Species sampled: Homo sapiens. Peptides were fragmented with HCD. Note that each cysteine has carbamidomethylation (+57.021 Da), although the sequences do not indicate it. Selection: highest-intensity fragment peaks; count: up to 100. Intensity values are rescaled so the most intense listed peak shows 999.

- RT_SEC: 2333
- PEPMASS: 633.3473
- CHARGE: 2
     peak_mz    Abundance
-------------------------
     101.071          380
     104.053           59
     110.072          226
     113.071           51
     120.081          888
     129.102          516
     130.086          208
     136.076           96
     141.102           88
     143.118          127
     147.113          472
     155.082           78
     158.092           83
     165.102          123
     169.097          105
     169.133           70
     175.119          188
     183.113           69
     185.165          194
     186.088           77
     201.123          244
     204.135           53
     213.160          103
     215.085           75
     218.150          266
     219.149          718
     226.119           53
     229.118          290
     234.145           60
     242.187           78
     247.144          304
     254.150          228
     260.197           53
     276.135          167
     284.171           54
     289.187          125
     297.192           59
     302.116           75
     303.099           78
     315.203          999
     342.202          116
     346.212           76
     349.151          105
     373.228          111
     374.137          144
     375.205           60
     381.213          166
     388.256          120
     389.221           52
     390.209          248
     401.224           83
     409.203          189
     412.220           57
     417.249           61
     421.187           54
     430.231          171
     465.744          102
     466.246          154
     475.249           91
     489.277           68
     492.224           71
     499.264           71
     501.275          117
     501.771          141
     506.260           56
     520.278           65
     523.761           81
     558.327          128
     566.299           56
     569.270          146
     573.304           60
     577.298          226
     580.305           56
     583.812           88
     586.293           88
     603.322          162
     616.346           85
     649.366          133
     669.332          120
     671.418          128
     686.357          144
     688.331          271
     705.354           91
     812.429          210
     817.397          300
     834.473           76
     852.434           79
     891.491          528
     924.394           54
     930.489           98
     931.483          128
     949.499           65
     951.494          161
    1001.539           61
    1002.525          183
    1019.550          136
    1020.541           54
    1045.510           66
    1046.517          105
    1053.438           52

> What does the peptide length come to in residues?
Residue count: 11.

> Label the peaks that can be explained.
315.203 y3; 120.081 imm. F; 219.149 a2; 891.491 y8; 129.102 y1-18; 147.113 y1; 101.071 imm. Q; 247.144 b2; 218.150 y2; 201.123 y2-17; 130.086 y1-17; 1002.525 y9-17; 430.231 y4; 276.135 internal FQ; 951.494 b8; 501.771 y9-17^2; 1019.550 y9; 558.327 y5; 671.418 y6; 501.275 y9-18^2; 349.151 internal QGY; 169.097 internal PA; 136.076 imm. Y; 583.812 y10^2; 141.102 internal PA-28; 158.092 internal QG-28; 242.187 internal LK; 186.088 internal QG; 834.473 y7; 520.278 internal YLKD; 1001.539 y9-18; 375.205 b3; 297.192 y3-18; 412.220 y4-18

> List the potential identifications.
VFQGYLKDPAK, confident, 99%